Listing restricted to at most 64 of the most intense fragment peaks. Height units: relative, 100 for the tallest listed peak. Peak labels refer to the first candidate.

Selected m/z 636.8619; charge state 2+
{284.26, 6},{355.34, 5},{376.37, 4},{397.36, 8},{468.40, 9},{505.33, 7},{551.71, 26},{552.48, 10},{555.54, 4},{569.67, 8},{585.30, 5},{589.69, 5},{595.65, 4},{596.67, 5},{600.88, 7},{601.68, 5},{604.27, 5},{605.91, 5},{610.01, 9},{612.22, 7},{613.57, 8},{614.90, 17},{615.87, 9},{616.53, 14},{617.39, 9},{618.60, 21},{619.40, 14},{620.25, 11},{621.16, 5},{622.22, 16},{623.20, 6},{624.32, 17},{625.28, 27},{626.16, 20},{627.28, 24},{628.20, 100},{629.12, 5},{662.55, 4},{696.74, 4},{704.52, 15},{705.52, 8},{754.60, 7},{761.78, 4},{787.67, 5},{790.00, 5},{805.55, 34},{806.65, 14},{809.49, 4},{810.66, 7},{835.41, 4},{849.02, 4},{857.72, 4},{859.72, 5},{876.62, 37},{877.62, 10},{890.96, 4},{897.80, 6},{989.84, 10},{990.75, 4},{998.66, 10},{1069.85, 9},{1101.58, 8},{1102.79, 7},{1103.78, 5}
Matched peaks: 376.37 [y4] | 505.33 [y5] | 704.52 [y7] | 805.55 [y8] | 876.62 [y9] | 989.84 [y10] | 284.26 [b3] | 397.36 [b4] | 468.40 [b5] | 998.66 [b10] | 1069.85 [b11] | 616.53 [y6-NH3] | 628.20 [precursor-H2O++] | 705.52 [y7 13C] | 806.65 [y8 13C] | 877.62 [y9 13C] | 990.75 [y10 13C]
Best hit: AVLLATAQETAGK, 99%
Formula: C55H97N15O19
Precursor error: +0.6 ppm
Explained intensity: 42%
Cleavages seen: 8 of 12
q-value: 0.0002
Neutral mass: 1271.709 Da

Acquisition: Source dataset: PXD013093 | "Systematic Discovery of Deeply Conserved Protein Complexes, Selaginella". The sample was sourced from Selaginella moellendorffii. Sample details: run type: fraction series; material: green tissue; extract: native protein extract, size exclusion chromatography; fraction: SEC fraction 04. The proteins had been digested by trypsin. Recorded on Orbitrap Fusion Lumos. Low-resolution MS/MS; allow 0.5 m/z on fragment masses.